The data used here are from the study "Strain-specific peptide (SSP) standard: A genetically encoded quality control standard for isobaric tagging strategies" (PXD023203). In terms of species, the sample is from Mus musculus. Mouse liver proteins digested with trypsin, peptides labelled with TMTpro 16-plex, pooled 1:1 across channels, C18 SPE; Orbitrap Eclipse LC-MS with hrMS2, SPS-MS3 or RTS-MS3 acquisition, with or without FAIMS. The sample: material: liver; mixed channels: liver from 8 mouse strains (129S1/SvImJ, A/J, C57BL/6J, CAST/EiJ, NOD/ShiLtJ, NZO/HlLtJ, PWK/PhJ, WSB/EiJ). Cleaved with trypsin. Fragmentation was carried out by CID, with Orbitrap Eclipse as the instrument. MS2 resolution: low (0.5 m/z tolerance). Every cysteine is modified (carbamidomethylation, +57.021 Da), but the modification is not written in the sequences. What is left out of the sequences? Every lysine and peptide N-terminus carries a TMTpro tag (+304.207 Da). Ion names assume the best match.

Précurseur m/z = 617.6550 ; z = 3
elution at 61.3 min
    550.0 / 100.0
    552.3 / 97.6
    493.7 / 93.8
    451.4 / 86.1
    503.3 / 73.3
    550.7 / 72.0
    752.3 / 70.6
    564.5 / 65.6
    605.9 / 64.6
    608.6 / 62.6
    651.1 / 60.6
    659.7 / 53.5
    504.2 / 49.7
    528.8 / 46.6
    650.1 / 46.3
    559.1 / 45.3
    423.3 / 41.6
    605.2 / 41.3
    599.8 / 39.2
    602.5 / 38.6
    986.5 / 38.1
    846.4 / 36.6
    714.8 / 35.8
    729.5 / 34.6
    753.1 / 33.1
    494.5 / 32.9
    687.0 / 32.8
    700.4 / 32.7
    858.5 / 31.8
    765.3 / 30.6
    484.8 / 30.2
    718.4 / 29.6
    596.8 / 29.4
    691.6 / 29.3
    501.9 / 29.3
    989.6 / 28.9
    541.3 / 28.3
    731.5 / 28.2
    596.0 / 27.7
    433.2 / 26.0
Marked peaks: 423.3 (y3) | 552.3 (y4) | 752.3 (y6) | 433.2 (y7++) | 503.3 (b2) | 729.5 (b4) | 858.5 (b5) | 986.5 (b6) | 493.7 (b6++) | 550.7 (b7++) | 714.8 (b10++) | 765.3 (b11++) | 541.3 (b7-H2O++) | 753.1 (y6 isotope)
First choice: VVPEEQLEAETM[Oxidation]R - confident, 99%
Monoisotopic mass: 1849.9416 Da
Protein match: Enoyl-CoA hydratase domain-containing protein 3, mitochondrial (Echdc3, Q9D7J9)
Protein positions: 223-235